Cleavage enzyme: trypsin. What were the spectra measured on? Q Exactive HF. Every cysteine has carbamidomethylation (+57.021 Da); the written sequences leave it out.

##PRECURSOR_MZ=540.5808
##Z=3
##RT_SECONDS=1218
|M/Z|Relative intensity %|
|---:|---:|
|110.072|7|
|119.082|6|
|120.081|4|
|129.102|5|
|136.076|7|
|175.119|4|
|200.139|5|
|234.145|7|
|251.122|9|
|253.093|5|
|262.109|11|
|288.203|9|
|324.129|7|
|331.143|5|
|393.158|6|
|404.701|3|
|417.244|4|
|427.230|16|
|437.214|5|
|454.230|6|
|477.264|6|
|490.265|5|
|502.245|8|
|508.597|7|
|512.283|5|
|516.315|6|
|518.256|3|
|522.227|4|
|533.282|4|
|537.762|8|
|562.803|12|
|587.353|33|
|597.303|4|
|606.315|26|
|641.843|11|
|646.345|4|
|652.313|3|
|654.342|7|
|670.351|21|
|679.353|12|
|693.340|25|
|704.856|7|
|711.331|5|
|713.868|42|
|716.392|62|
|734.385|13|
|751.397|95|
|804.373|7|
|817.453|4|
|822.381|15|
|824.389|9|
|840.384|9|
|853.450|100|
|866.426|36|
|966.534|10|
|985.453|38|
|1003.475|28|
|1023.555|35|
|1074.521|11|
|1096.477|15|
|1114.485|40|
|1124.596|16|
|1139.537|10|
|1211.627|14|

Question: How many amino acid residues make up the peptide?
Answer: The peptide has 13 residues.

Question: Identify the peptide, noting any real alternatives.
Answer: MFNIEYESEDKSK
Probability correct: 99%

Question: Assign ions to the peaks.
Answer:
1114.485	y9
985.453	y8
606.315	y5
693.340	y6
1096.477	y9-H2O
822.381	y7
251.122	a2
136.076	imm Y
804.373	y7-H2O
234.145	y2
477.264	y4
393.158	b3
129.102	y1-H2O
120.081	imm F

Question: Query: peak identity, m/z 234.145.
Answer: Peak m/z 234.145 -> y2: the last 2 residues (SK), charge 1+.

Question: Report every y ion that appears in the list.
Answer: y2, y4, y5, y6, y7, y8 and y9.